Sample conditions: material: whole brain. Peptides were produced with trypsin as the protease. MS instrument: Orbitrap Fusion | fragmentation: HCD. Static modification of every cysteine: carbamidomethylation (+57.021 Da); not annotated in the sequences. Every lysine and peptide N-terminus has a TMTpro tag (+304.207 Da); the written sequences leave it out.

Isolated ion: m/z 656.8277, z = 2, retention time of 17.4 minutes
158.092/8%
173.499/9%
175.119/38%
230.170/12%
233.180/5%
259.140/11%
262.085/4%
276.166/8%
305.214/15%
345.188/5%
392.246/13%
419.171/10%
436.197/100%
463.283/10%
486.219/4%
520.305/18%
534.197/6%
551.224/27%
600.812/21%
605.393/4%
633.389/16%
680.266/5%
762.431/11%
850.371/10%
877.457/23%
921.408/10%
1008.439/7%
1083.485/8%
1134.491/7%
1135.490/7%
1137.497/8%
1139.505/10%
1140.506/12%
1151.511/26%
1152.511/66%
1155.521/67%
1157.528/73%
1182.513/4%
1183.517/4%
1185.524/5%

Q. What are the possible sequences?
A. SAGLEDCTR
How sure: very high, 99%

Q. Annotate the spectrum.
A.
| m/z | ion |
|---|---|
| 175.119 | y1 |
| 276.166 | y2 |
| 436.197 | y3 |
| 551.224 | y4 |
| 680.266 | y5 |
| 850.371 | y7 |
| 921.408 | y8 |
| 392.246 | b1 |
| 463.283 | b2 |
| 520.305 | b3 |
| 633.389 | b4 |
| 762.431 | b5 |
| 877.457 | b6 |
| 158.092 | y1-NH3 |
| 259.140 | y2-NH3 |
| 419.171 | y3-NH3 |
| 534.197 | y4-NH3 |
| 605.393 | a4 |
| 262.085 | int. CT |
| 305.214 | cleaved tag |